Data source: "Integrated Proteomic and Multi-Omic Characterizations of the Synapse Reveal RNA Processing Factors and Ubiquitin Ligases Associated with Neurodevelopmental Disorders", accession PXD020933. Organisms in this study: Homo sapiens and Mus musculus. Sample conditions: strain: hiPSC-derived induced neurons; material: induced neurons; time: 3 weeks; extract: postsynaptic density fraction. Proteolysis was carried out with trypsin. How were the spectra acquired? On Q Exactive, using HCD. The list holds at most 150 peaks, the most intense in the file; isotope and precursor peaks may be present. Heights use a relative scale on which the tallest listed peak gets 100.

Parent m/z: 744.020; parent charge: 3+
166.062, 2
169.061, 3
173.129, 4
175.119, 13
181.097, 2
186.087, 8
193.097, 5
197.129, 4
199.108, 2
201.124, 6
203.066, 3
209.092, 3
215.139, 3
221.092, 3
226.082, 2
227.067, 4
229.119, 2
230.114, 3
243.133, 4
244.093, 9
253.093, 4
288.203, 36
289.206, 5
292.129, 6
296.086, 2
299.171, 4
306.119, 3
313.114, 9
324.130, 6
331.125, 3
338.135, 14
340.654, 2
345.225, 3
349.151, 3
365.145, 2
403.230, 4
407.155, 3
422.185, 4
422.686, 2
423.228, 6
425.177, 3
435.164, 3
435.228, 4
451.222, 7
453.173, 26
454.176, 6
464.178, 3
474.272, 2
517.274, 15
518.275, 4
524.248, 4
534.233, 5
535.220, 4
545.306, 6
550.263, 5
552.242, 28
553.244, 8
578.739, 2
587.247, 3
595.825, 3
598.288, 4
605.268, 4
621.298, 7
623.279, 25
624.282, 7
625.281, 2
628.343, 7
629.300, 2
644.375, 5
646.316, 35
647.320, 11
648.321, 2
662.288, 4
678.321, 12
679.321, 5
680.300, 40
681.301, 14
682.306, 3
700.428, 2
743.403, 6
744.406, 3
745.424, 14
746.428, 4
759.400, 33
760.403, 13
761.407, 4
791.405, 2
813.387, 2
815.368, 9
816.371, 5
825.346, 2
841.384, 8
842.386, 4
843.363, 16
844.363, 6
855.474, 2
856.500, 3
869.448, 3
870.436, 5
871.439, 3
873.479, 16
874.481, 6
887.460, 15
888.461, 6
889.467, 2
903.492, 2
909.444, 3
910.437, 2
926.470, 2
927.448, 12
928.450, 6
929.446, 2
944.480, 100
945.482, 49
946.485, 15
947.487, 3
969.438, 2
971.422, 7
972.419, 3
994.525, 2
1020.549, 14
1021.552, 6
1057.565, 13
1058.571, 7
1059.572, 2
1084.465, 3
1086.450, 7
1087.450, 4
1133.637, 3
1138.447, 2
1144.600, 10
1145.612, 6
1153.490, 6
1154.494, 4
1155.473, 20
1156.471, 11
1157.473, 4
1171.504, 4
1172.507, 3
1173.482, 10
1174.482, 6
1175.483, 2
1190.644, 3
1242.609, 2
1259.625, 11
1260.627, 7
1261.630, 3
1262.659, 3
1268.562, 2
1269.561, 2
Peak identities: 944.480 [y8], 945.482 [y8 13C], 680.300 [b7], 288.203 [y2], 646.316 [y5], 759.400 [y6], 552.242 [b5], 453.173 [b4], 623.279 [b6], 1155.473 [b11-H2O], 843.363 [b8], 946.485 [y8 13C2], 517.274 [y4], 887.460 [y7], 681.301 [b7 13C], 175.119 [y1], 1057.565 [y9], 760.403 [y6 13C], 927.448 [y8-NH3], 647.320 [y5 13C], 1156.471 [b11-H2O 13C], 1259.625 [y11], 1173.482 [b11], 1144.600 [y10], 244.093 [int(QD)], 815.368 [a8], 313.114 [int(QDS-H2O)], 553.244 [b5 13C], 186.087 [int(GQ)], 624.282 [b6 13C], 1058.571 [y9 13C], 1260.627 [y11 13C], 1086.450 [b10], 971.422 [b9], 928.450 [y8-NH3 13C], 844.363 [b8 13C], 888.461 [y7 13C], 1174.482 [b11 13C], 292.129 [int(YQ)], 201.124 [int(SI)], 1145.612 [y10 13C], 324.130 [b3], 454.176 [b4 13C], 193.097 [int(GY-CO)], 870.436 [y7-NH3], 289.206 [y2 13C], 816.371 [a8 13C], 534.233 [b5-H2O], 535.220 [b10-NH3++], 243.133 [int(LE)], 524.248 [a5], 253.093 [b2], 403.230 [y3], 662.288 [b7-H2O], 173.129 [int(SI-CO)], 518.275 [y4 13C], 422.185 [b8++], 605.268 [b6-H2O], 299.171 [int(IGQ)], 1157.473 [b11-H2O 13C2], 1087.450 [b10 13C], 761.407 [y6 13C2], 435.228 [y7-H2O++], 587.247 [b11++], 682.306 [b7 13C2], 972.419 [b9 13C], 869.448 [y7-H2O], 947.487 [y8 13C3], 349.151 [int(GYQ)], 331.125 [int(QDS)], 464.178 [int(GYQD)], 407.155 [int(YQD)], 221.092 [int(GY)], 1261.630 [y11 13C2], 215.139 [int(LE-CO)], 306.119 [b3-H2O], 435.164 [b4-H2O], 425.177 [a4], 203.066 [int(DS)], 871.439 [y7-NH3 13C], 926.470 [y8-H2O], 1059.572 [y9 13C2], 166.062 [b1], 1175.483 [b11 13C2], 1268.562 [b12-H2O], 648.321 [y5 13C2], 229.119 [int(EV)], 889.467 [y7 13C2], 929.446 [y8-NH3 13C2], 422.686 [b8++ 13C], 825.346 [b8-H2O], 1269.561 [b12-H2O 13C], 625.281 [b6 13C2], 340.654 [b7++]
Candidate peptides:
  (+27.99)-HSAEVAGYQDSIGQLENDLR - 80%
  HS(+27.99)AEVAGYQDSIGQLENDLR - 5%
Same sequence; the site is what is uncertain.
Taxon: Homo sapiens; Measured neutral mass: 2229.038 Da